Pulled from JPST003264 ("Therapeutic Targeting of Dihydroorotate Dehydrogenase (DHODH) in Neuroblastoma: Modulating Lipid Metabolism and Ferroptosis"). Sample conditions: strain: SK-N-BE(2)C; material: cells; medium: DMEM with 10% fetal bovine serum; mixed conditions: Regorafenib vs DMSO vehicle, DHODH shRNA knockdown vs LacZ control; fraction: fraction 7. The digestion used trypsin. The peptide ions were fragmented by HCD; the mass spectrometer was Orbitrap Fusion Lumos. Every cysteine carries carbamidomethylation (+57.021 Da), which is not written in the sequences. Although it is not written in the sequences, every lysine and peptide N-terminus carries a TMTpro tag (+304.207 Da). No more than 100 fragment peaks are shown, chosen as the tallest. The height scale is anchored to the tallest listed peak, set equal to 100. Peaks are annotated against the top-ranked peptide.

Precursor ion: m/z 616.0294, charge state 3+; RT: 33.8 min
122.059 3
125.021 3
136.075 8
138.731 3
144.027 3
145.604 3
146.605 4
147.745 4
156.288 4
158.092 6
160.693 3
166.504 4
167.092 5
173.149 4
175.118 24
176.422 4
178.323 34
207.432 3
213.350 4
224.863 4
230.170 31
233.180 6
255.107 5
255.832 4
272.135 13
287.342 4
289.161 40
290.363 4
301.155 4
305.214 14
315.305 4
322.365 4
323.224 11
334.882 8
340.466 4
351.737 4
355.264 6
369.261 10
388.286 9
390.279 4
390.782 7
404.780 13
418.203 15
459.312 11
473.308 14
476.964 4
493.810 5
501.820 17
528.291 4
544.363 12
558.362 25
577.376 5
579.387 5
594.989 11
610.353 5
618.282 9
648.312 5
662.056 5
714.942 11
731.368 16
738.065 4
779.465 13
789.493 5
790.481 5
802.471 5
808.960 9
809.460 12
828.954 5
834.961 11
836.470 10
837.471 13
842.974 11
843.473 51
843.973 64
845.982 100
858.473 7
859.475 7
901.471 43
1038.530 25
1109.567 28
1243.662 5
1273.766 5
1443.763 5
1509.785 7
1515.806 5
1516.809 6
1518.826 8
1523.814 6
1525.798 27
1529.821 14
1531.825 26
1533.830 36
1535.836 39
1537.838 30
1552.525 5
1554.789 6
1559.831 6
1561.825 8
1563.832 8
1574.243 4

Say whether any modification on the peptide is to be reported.
The answer is no.

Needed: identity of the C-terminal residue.
Arginine, written R.

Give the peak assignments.
158.09 y1-NH3, 175.12 y1, 272.14 y2-NH3, 289.16 y2, 305.21 whole tag, 369.26 b1++, 404.78 b2++, 418.20 y3, 473.31 b3++, 501.82 b4++, 558.36 b5++, 610.35 precursor-NH3+++, 618.28 y5, 714.94 b8++, 731.37 y6, 779.47 b9++, 901.47 y8, 1038.53 y9, 1109.57 y10

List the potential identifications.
{"KAHGLLAEENR": 0.99}

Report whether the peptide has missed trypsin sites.
The count is 1, after K1.

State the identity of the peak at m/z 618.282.
The signal at m/z 618.282 corresponds to y5, namely the last 5 residues (AEENR), charge 1+.